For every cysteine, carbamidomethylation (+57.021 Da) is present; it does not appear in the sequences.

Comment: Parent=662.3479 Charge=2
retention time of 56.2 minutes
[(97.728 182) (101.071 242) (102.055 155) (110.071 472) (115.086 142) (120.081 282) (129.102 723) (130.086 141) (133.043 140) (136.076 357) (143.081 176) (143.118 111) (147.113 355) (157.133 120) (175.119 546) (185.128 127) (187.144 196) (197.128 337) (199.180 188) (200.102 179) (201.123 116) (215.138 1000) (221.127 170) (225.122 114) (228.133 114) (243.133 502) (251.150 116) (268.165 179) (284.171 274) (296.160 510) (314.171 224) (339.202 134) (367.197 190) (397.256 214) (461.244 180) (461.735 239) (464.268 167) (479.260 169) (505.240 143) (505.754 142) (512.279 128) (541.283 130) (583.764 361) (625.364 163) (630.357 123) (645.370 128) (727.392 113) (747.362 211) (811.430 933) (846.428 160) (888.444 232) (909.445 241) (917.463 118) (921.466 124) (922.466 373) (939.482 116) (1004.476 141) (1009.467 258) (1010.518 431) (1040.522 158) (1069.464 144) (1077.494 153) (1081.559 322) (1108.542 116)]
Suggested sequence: ELAAQGELDLHK
Certainty: secure
Also possible: none
Modifications: none | Intensity explained: 61% | Bond coverage: 9 of 11 | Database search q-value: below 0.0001 | Organism: Mus musculus | Precursor neutral mass: 1322.681 Da | Order not shown by the fragments: E1-L2, G6-E7
Annotation: 101.071 = imm(Q), 102.055 = a1, 110.071 = imm(H), 115.086 = internal AA-CO, 129.102 = y1-H2O, 130.086 = y1-NH3, 143.081 = internal AA, 147.113 = y1, 157.133 = internal LA-CO, 185.128 = internal LA, 200.102 = internal AQ, 215.138 = a2, 225.122 = b2-H2O, 243.133 = b2, 251.150 = internal LH, 284.171 = y2, 296.160 = b3-H2O, 314.171 = b3, 367.197 = b4-H2O, 397.256 = y3, 461.244 = y8-H2O^2, 461.735 = y8-NH3^2, 479.260 = internal LDLH, 512.279 = y4, 541.283 = y10^2, 625.364 = y5, 811.430 = y7, 921.466 = y8-H2O, 922.466 = y8-NH3, 939.482 = y8, 1010.518 = y9, 1040.522 = b10, 1081.559 = y10

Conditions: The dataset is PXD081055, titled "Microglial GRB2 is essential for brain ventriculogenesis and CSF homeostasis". The sample was obtained from Mus musculus. Sample conditions: material: whole brain; genotype: microglia-specific Grb2 knockout (Cx3cr1-Cre Grb2 fl/fl); health: hydrocephalus. Enzyme: trypsin. Instrument and fragmentation method: Q Exactive Plus, HCD.